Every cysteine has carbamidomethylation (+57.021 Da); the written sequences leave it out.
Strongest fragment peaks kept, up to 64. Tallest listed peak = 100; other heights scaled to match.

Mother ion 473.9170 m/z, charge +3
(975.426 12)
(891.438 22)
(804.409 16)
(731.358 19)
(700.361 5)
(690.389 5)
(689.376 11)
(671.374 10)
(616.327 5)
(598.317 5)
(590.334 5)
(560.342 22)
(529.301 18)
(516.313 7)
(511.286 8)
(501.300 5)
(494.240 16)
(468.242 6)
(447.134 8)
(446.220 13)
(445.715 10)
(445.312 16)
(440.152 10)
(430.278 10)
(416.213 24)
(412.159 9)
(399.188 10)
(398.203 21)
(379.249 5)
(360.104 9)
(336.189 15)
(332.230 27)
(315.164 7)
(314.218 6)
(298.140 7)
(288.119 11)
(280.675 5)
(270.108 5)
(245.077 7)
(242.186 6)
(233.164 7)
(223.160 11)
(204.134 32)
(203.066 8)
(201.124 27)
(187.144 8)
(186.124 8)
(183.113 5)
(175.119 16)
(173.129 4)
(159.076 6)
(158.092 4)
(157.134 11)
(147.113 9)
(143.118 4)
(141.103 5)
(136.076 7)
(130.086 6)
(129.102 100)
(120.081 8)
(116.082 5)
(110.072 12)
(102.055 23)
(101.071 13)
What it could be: {"KGETLSDEDIKGK": "high, 99%"}
Modified residues: none; Mass error: +2.7 ppm; Backbone bonds with an ion: 11 of 12; Protein's organism: Anaerostipes caccae; Observed mass: 1418.729 Da
What each peak is: 147.113 y(1), 204.134 y(2), 332.230 y(3), 445.312 y(4), 223.160 y(4)(2+), 560.342 y(5), 280.675 y(5)(2+), 689.376 y(6), 804.409 y(7), 891.438 y(8), 446.220 y(8)(2+), 186.124 b(2), 315.164 b(3), 416.213 b(4), 529.301 b(5), 616.327 b(6), 731.358 b(7), 975.426 b(9), 129.102 y(1)-H2O, 130.086 y(1)-NH3, 314.218 y(3)-H2O, 671.374 y(6)-H2O, 336.189 y(6)-H2O(2+), 298.140 b(3)-NH3, 398.203 b(4)-H2O, 399.188 b(4)-NH3, 511.286 b(5)-H2O, 598.317 b(6)-H2O, 501.300 a(5), 468.242 p-NH3(3+), 173.129 int(LS-CO), 183.113 int(LS-H2O), 201.124 int(LS), 203.066 int(SD), 242.186 int(IK), 245.077 int(DE), 270.108 int(GET-H2O), 288.119 int(GET), 360.104 int(DED), 447.134 int(SDED), 102.055 Imm-E

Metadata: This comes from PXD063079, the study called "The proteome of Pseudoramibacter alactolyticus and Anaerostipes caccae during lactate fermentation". The study's record names Anaerostipes caccae and Pseudoramibacter alactolyticus. Sample conditions: material: cells; time: mid-exponential phase. The digestion used trypsin. Instrument: Q Exactive; fragmentation: HCD.